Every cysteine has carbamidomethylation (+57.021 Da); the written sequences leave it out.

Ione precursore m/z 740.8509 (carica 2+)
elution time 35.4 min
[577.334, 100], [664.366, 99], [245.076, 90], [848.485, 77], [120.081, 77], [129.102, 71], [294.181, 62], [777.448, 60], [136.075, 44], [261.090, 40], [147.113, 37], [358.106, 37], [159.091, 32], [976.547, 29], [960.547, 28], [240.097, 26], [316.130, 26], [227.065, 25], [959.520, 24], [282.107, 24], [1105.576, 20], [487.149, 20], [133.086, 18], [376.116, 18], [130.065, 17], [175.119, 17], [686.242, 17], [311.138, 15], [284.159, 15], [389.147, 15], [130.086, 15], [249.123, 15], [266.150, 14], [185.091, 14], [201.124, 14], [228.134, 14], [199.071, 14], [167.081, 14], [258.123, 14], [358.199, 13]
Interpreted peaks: 120.081 immonium F | 129.102 y1-18 | 130.086 y1-17 | 147.113 y1 | 167.081 internal SP-18 | 185.091 internal SP | 201.124 internal LS | 227.065 b2-18 | 245.076 b2 | 261.090 internal ME | 266.150 internal PSV-18 | 284.159 internal PSV | 294.181 y2 | 358.106 b3-18 | 376.116 b3 | 389.147 internal MEQ | 487.149 b4-18 | 577.334 y5 | 664.366 y6 | 686.242 b6-18 | 777.448 y7 | 848.485 y8 | 959.520 y9-17 | 976.547 y9
Peptide call: EDMEQALSPSVFK, probability 99%
Theoretical neutral mass: 1479.6915 Da
Backbone bonds with an ion: 9 of 12
Protein match: Plasma protease C1 inhibitor (SERPING1, P05155)
Location: 368-380
Species: Homo sapiens
Measured neutral mass: 1479.687 Da

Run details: The sample derives from Homo sapiens. Sample details: material: urine; clinical group: healthy; extract: protein fraction (ultrafiltration retentate, digested); fraction: fraction 3-5; method: LC-MS/MS, Q Exactive. Fragmentation: HCD.